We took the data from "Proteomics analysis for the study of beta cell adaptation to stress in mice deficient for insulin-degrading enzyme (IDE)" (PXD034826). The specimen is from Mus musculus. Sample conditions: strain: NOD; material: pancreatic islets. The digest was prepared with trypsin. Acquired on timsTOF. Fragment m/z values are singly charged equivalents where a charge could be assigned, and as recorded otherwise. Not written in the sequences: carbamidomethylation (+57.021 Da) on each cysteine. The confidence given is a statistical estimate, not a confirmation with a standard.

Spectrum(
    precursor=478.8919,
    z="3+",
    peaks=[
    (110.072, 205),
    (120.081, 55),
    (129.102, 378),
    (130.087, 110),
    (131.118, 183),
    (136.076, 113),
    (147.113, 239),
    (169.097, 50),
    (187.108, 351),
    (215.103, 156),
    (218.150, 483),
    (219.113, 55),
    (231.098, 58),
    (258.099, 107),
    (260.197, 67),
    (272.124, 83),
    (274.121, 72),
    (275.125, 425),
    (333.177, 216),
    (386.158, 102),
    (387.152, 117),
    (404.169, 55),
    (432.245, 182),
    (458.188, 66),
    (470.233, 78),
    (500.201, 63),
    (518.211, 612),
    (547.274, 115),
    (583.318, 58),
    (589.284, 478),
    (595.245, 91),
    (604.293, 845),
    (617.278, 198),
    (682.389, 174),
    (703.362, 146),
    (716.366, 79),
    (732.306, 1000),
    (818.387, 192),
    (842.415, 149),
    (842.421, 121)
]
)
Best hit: HHEGGVDVGDVDAK, 0.99
PTMs: none
Error: +0.2 ppm
Intensity explained: 82%
Bond coverage: 12 of 13
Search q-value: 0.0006
From protein: ATP-citrate synthase (Acly, Q91V92)
Location: 135-148
Observed mass: 1433.654 Da
Termini: one end was not made by the enzyme
Assignments: 732.306 -> b_7+ | 604.293 -> y_6+ | 518.211 -> b_5+ | 218.150 -> y_2+ | 589.284 -> a_6+ | 275.125 -> b_2+ | 129.102 -> y_1-H2O+ | 187.108 -> VD-CO internal | 147.113 -> y_1+ | 333.177 -> y_3+ | 110.072 -> imm H | 617.278 -> b_6+ | 818.387 -> y_8+ | 432.245 -> y_4+ | 215.103 -> VD internal | 703.362 -> y_7+ | 387.152 -> DVGD internal | 547.274 -> y_5+ | 130.087 -> y_1-NH3+ | 386.158 -> b_3-H2O+ | 272.124 -> GVD internal | 500.201 -> b_5-H2O+ | 231.098 -> b_4++ | 404.169 -> b_3+